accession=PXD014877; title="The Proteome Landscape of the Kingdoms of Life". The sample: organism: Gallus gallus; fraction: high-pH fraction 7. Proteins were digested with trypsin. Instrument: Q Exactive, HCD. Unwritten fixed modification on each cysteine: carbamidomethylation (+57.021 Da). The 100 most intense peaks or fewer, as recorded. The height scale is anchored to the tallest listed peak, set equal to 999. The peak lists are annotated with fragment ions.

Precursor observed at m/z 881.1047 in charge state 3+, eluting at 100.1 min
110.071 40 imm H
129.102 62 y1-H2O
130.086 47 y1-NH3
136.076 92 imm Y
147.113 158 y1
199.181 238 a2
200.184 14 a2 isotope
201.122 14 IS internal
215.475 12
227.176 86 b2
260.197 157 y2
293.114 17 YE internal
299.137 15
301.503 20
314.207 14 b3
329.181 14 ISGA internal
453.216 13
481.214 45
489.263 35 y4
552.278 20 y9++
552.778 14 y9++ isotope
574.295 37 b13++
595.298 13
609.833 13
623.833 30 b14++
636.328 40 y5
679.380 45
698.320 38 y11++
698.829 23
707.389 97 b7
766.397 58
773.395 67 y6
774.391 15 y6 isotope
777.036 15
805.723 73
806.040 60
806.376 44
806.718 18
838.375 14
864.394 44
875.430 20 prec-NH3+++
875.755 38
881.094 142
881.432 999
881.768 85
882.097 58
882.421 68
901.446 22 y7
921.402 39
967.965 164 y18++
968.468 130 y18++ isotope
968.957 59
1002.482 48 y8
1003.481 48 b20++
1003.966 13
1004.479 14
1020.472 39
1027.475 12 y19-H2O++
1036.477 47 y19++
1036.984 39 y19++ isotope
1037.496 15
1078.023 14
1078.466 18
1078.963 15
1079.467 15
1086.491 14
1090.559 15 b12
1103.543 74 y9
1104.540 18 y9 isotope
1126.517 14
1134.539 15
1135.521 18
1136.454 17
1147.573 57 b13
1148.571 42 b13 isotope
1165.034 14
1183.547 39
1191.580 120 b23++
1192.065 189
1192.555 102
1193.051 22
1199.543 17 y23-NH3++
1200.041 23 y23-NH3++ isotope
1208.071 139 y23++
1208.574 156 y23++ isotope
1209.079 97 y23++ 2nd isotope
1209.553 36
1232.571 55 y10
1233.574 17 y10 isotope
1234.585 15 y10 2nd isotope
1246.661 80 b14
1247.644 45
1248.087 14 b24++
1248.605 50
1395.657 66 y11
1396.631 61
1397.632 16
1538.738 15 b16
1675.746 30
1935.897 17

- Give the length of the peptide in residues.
  The peptide has 25 residues.

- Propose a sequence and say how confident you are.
  1. LISGAQHPGSAAGVYETTQHFNDIK: 99%

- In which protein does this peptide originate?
  Lectin, mannose binding 1 like (LMAN1L, Q5F3E6, Gallus gallus), residues 409 to 433.